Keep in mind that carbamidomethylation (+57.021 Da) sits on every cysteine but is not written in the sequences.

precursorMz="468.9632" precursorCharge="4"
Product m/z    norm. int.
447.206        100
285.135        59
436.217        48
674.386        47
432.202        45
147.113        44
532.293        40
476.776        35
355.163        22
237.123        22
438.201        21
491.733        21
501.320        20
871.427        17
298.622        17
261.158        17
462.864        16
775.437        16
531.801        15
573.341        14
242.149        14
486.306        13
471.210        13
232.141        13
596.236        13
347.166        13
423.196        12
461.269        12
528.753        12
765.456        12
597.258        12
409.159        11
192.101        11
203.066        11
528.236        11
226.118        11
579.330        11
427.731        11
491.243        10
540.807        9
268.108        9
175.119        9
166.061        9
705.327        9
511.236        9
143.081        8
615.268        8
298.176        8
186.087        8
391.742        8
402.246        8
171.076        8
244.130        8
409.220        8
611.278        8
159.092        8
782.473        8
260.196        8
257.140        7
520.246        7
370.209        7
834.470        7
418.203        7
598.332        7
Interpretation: FHWGSSDGQGSEHTVNK
Assignment confidence: 99%
Mods: none; Error: +2.7 ppm; Intensity explained: 30%; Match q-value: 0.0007
Marked peaks: 147.113 y1, 159.092 W immonium, 244.130 y2-NH3, 257.140 a2, 261.158 y2, 285.135 b2, 436.217 y8^2, 461.269 y4, 471.210 b3, 491.243 y9-H2O^2, 491.733 y9-NH3^2, 520.246 y10-NH3^2, 528.236 b4, 528.753 y10^2, 597.258 b5-H2O, 598.332 y5, 615.268 b5, 871.427 y8

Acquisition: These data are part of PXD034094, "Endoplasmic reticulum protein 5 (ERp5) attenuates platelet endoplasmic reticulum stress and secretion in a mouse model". Species sampled: Mus musculus. Conditions of this sample: genotype: wild type; material: platelet releasate; treatment: thrombin 0.5 U/ml; time: 5 min; sex: male. Protein cleavage by trypsin. Data were collected with HCD fragmentation on Q Exactive HF.